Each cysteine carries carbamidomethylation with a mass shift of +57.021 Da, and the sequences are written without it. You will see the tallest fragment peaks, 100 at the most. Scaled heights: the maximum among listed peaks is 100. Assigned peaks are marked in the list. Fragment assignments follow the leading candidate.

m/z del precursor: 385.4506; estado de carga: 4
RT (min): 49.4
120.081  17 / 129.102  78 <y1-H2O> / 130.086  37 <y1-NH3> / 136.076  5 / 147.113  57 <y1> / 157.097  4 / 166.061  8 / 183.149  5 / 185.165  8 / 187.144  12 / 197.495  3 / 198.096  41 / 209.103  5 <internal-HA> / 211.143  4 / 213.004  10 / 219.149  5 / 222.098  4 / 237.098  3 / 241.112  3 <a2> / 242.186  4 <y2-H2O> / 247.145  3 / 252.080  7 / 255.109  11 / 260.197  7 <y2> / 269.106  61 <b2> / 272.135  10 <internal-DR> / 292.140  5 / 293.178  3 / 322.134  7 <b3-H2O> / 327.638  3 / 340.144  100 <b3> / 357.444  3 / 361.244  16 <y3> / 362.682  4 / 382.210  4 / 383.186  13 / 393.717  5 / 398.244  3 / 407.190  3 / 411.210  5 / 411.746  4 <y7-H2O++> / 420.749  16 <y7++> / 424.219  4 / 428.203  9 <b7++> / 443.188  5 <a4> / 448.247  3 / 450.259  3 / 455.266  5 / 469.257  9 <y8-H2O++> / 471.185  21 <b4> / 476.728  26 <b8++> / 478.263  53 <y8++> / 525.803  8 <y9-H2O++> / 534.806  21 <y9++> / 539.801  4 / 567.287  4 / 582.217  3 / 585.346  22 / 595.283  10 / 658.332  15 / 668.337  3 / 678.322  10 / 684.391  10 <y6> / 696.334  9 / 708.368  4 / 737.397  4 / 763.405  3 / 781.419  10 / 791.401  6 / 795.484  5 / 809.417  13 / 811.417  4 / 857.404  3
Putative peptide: MHAMLDRPPETLK [high]
Chemical formula: C66H111N19O19S2
Intensity explained: 62%
Backbone bonds with an ion: 10 of 12
Taxon: Trichoplusia ni
Neutral mass: 1537.773 Da

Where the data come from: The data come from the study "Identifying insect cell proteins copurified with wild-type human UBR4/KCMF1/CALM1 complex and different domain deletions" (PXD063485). This sample is of Trichoplusia ni origin. Sample details: strain: High Five cells; material: purified recombinant human UBR4/KCMF1/CALM1 complex with copurified insect proteins; extract: HisTrap affinity and size-exclusion purification. Digestion: trypsin. Peptides were fragmented with HCD and the spectra were recorded on Orbitrap Exploris 480.